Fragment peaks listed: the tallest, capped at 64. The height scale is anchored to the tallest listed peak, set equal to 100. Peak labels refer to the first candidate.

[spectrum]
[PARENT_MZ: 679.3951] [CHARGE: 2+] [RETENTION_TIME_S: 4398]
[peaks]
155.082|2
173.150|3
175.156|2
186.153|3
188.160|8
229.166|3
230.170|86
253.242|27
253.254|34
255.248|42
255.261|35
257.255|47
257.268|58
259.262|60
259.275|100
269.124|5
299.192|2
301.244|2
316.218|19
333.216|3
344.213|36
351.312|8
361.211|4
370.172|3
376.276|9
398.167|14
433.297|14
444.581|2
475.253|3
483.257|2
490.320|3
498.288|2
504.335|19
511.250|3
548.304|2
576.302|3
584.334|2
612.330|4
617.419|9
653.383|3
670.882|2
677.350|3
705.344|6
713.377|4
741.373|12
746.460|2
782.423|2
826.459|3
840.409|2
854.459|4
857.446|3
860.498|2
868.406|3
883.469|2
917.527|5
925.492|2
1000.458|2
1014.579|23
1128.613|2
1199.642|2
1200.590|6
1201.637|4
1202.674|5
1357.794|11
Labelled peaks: 376.276: y1; 433.297: y2; 504.335: y3; 617.419: y4; 746.460: y5; 860.498: y6; 917.527: y7; 1014.579: y8; 344.213: b1; 498.288: b3; 612.330: b4; 741.373: b5; 854.459: b6; 925.492: b7; 316.218: a1; 584.334: a4; 713.377: a5; 826.459: a6; 670.882: p-NH3^2+; 1357.794: p; 269.124: PGN internal; 398.167: PGNE internal; 511.250: PGNEI internal; 230.170: intact tag
Assignment: [+229.1629]-NPGNEIAGK[+229.1629] 99%
PTMs: a TMT 6/10/11-plex tag on the N-terminus and a TMT 6/10/11-plex tag on K9
Chemical formula: C53[13C]8H102N14[15N]2O18
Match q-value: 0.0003

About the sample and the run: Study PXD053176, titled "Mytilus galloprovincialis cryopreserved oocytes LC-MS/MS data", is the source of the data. The sample was sourced from Mytilus galloprovincialis. Digestion was done with trypsin. Tandem mass spectra were obtained on LTQ Orbitrap Elite.